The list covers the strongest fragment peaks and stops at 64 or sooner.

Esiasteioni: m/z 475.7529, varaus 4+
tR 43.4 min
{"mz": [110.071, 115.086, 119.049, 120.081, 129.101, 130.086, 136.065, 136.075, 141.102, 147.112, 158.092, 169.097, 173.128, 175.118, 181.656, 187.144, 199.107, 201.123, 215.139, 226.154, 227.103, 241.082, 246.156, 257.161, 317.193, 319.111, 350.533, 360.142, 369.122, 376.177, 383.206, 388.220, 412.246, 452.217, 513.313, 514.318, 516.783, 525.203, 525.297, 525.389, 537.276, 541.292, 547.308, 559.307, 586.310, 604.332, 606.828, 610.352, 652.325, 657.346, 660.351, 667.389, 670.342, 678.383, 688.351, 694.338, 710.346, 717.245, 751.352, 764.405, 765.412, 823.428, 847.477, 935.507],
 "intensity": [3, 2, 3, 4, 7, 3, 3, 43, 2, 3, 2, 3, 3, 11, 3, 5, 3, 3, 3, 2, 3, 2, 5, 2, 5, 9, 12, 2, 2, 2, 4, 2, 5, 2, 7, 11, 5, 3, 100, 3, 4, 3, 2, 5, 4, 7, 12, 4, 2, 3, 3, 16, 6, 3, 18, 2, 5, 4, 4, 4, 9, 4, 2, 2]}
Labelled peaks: 175.118 y1 +R | 246.156 y2 +A | 317.193 y3 +A | 513.313 y5 +PV | 257.161 y5^2+ | 667.389 y7 +PG | 412.246 y8^2+ +R | 525.297 y10^2+ +PE | 350.533 y10^3+ | 606.828 y11^2+ +Y | 559.307 b5 | 688.351 b6 +E | 158.092 y1-17 | 935.507 y9-17 | 516.783 y10-17^2+ | 670.342 b6-18 | 660.351 a6 | 173.128 internal-TV-28 | 199.107 internal-PE-28 | 201.123 internal-TV | 227.103 internal-PE | 360.142 internal-TEE | 383.206 internal-PER | 537.276 internal-PERPG | 136.075 imm Y
Call: KTVTEEYPERPGPVAAR, 0.99
Formula: C83H134N24O27
Calculated mass: 1898.9850 Da
Precursor mass error: -1.3 ppm
Share of listed intensity explained: 66%
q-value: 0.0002
From protein: NADH-quinone oxidoreductase subunit I (nuoI, P9WJG9)
Location: 48-64
Observed mass: 1898.982 Da
Order not fixed by the main ion series: K1-E5, P8-E9, P11-G12, P13-V14

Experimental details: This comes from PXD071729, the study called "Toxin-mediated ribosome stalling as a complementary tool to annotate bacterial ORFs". The sample was sourced from Mycobacterium tuberculosis H37Rv. The digest was prepared with trypsin. Acquisition was done on Orbitrap Eclipse.